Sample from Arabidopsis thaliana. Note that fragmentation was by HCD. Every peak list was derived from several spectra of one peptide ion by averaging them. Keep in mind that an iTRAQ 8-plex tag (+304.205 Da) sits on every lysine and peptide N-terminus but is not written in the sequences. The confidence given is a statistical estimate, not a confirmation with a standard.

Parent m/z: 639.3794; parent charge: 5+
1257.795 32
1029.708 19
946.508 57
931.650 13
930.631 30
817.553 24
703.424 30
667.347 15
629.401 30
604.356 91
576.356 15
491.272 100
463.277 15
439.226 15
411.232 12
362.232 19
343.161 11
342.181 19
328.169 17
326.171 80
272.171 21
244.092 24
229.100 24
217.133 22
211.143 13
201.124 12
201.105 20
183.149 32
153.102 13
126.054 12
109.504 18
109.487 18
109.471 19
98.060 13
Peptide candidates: {"GEIVQDLPPPFPLDLPMVLIKPR": "probable"}
Elemental formula: C136[13C]14H246N34[15N]2O37S
Bond coverage: 10 of 22
Protein match: 4-diphosphocytidyl-2-C-methyl-D-erythritol kinase, chloroplastic (ISPE, O81014)
Position in protein: 223-245
Species: Arabidopsis thaliana
Order not fixed by the main ion series: Q5-D6, L7-L15, P16-M17, I20-K21, P22-R23
Peaks accounted for: 272.17 (y2+); 817.55 (y4+); 930.63 (y5+); 1029.71 (y6+); 1257.80 (y8+); 629.40 (y8++); 362.23 (b1+); 491.27 (b2+); 604.36 (b3+); 703.42 (b4+); 946.51 (b6+); 463.28 (a2+); 576.36 (a3+); 183.15 (int LP-CO); 201.11 (int PM-CO); 211.14 (int LP); 229.10 (int PM); 244.09 (int QD); 326.17 (int DLP); 328.17 (int PMV); 342.18 (int PPF); 343.16 (int VQD); 439.23 (int PPPF); 667.35 (int PPFPLD); 931.65 (y5+ M+1)